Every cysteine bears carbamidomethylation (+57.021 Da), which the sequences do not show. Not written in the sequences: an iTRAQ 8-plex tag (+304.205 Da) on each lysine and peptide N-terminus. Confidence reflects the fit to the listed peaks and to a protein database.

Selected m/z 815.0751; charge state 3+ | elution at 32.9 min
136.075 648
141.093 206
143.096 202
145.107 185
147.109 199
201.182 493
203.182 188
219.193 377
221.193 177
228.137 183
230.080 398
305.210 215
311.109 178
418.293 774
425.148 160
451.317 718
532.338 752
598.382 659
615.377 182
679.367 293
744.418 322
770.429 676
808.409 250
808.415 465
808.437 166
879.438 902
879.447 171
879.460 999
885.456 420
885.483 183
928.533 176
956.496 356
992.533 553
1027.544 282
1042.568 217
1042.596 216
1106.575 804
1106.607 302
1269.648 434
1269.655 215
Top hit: LNM[+15.9949]EAINYM[+15.9949]AADGDFK
Estimated confidence: 99%
Modifications: oxidation on M3 and oxidation on M9 | Calculated monoisotopic mass: 2442.2021 Da | Bond coverage: 14 of 15 | Protein: Galectin-1 (Lgals1, P16045) | Location: 113-128 | Observed mass: 2442.203 Da | Order not shown by the fragments: G13-D14
Fragment ions:
- 136.075: Y immonium
- 305.210: tag ion
- 418.293: b1
- 425.148: internal-NYM[+15.9949]
- 451.317: y1
- 532.338: b2
- 598.382: y2
- 615.377: b3-CH4SO
- 679.367: b3
- 744.418: b4-CH4SO
- 770.429: y4
- 808.415: b4
- 879.460: b5
- 885.456: y5
- 928.533: b6-CH4SO
- 956.496: y6
- 992.533: b6
- 1027.544: y7
- 1106.575: b7
- 1269.648: b8

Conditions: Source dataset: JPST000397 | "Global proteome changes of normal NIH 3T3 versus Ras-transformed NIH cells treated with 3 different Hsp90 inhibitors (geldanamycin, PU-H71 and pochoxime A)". The sample was obtained from Mus musculus. Sample details: material: cultured fibroblast cells; time: 24 h treatment; medium: DMEM with 10% fetal bovine serum; mixed in run: normal NIH-3T3 and Ras-transformed NIH-3T3 cells treated with vehicle (DMSO), geldanamycin, PU-H71 or pochoxime A. The proteins had been digested by trypsin. Run on TripleTOF 5600.